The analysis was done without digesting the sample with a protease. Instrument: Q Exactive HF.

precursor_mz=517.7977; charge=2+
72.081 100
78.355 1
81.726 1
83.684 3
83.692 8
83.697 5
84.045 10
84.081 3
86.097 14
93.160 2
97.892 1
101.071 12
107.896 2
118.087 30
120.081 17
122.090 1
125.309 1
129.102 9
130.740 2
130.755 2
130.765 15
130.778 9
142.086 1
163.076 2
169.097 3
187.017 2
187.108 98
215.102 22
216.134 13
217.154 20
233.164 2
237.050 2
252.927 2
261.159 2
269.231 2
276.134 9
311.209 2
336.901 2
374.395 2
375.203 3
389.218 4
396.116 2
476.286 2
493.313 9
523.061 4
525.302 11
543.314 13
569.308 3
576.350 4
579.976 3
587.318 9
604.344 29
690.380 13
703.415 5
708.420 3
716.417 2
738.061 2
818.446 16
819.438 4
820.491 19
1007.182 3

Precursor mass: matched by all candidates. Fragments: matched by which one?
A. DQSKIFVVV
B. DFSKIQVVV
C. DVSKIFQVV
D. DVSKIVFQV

C
Matched b and y ion counts: 3 for A, 3 for B, 7 for C and 4 for D.

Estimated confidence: very strong
Interpreted peaks: 72.081 immonium V; 187.108 a2+; 118.087 y1+; 215.102 b2+; 217.154 y2+; 820.491 y7+; 120.081 immonium F; 818.446 b7+; 86.097 immonium L/I; 216.134 SK internal; 543.314 b5+; 690.380 b6+; 101.071 immonium Q; 525.302 b5-H2O+; 84.045 immonium Q-NH3; 276.134 FQ internal; 389.218 IFQ internal; 84.081 immonium K-NH3; 375.203 FQV internal; 476.286 SKIF internal; 233.164 IF-CO internal; 261.159 IF internal